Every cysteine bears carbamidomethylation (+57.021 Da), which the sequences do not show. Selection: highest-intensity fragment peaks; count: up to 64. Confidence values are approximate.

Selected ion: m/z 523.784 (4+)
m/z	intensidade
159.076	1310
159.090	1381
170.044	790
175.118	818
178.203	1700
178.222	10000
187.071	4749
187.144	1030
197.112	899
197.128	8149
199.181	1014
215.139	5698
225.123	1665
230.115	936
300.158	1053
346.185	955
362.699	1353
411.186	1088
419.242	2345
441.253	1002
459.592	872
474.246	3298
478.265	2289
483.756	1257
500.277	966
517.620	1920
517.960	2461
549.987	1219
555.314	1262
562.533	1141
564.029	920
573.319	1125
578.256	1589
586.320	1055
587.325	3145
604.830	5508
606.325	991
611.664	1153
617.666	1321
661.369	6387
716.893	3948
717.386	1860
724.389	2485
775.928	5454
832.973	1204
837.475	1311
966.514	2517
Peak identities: internal GE-CO at 159.076, y1 at 175.118, internal GE at 187.071, a2 at 215.139, b2-H2O at 225.123, internal TQ at 230.115, b3 at 300.158, y3 at 346.185, y6^2 at 362.699, b4-H2O at 411.186, y7^2 at 419.242, y10^3 at 441.253, y4 at 474.246, y8^2 at 483.756, y12^3 at 517.620, y13^3 at 555.314, y5 at 587.325, y9^2 at 604.830, y10^2 at 661.369, y11-NH3^2 at 716.893, y6 at 724.389, y12^2 at 775.928, y7 at 837.475, y8 at 966.514
Best match: EIGELTQLK[+114.0429]ELHIQGNR (near certain)
Mods: a diglycine remnant of ubiquitin on K9
Cleavages seen: 12 of 16
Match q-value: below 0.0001
Taxon: Homo sapiens
Precursor neutral mass: 2091.107 Da
Stretches of unproven order: E1-G3, T6-Q7, G15-N16

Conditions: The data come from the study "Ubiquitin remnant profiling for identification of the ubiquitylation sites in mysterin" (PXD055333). The material is from Homo sapiens. Recorded for this sample: strain: HEK293T; material: cells; genotype: mysterin RZ finger mutant (H4509A) overexpression; extract: K-ε-GG ubiquitin remnant peptide enrichment. Proteolytic enzyme: trypsin. Mass spectrometer: Orbitrap Fusion Lumos. Fragmentation method: HCD.